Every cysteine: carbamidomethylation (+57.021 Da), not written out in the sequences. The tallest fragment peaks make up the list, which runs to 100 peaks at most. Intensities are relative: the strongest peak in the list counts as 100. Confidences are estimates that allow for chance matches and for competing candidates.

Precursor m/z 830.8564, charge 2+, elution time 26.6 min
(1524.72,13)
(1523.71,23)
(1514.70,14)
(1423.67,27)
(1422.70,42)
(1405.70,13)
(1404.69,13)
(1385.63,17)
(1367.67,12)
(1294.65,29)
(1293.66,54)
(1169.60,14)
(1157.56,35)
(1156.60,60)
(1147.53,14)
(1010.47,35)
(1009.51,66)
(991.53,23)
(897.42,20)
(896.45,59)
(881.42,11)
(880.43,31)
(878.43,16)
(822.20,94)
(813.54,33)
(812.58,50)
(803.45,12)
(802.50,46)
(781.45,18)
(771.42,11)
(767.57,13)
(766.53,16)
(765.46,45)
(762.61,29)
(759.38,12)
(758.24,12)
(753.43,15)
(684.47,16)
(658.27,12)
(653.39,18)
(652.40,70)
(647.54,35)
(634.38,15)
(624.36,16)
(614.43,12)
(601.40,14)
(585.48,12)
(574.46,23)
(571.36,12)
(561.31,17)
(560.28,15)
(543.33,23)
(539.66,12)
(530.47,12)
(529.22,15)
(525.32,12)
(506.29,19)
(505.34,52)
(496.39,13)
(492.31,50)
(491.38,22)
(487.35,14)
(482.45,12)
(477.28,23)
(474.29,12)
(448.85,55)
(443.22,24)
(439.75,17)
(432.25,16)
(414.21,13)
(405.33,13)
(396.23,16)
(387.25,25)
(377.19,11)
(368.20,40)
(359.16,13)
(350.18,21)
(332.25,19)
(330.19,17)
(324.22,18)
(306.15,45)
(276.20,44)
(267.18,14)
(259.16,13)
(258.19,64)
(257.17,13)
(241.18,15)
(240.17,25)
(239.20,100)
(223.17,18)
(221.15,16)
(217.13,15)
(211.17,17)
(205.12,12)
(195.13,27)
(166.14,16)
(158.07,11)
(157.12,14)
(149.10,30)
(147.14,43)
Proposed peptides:
  HTEHFEDICSEEK, 99%
PTMs: only the fixed ones
Elemental formula: C69H101N19O27S
Bonds covered: 11 of 12
Stretches of unproven order: I8-C9
Fragment matches: y(1) = 147.14 | y(2) = 276.20 | y(3) = 405.33 | y(4) = 492.31 | y(6) = 765.46 | y(7) = 880.43 | y(8) = 1009.51 | y(9) = 1156.60 | y(10) = 1293.66 | y(10)²⁺ = 647.54 | y(11) = 1422.70 | y(12) = 1523.71 | y(12)²⁺ = 762.61 | b(2) = 239.20 | b(3) = 368.20 | b(4) = 505.34 | b(6) = 781.45 | b(7) = 896.45 | b(7)²⁺ = 448.85 | b(9) = 1169.60 | b(11) = 1385.63 | b(12) = 1514.70 | y(2)-H2O = 258.19 | y(3)-H2O = 387.25 | y(4)-H2O = 474.29 | y(11)-H2O = 1404.69 | b(2)-H2O = 221.15 | b(3)-H2O = 350.18 | b(4)-H2O = 487.35 | b(7)-H2O = 878.43 | b(11)-H2O = 1367.67 | a(2) = 211.17 | a(4) = 477.28 | a(5) = 624.36 | b(5)-H2O or y(5)-H2O = 634.38 | y(5) or b(5) = 652.40 | a(6) or y(12)-H2O²⁺ = 753.43 | b(8)-H2O or y(8)-H2O = 991.53 | precursor-H2O²⁺ = 822.20 | b(4) isotope = 506.29 | y(6) isotope = 766.53 | y(7) isotope = 881.42 | b(7) isotope = 897.42 | y(8) isotope = 1010.47 | y(9) isotope = 1157.56 | y(10) isotope = 1294.65 | y(11)-H2O isotope = 1405.70 | y(11) isotope = 1423.67 | y(12) isotope = 1524.72

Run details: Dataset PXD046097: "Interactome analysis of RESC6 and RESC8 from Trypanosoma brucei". Sample organism: Trypanosoma brucei. Conditions of this sample: strain: procyclic form 29-13; material: mitochondrial extract; extract: streptavidin pulldown of biotinylated proteins; genotype: RESC6-TurboID, RESC14 RNAi. Peptides were produced with trypsin as the protease. MS2 spectra: HCD, acquired on Orbitrap Fusion Lumos. Fragments were measured at unit resolution, so match them within 0.5 m/z.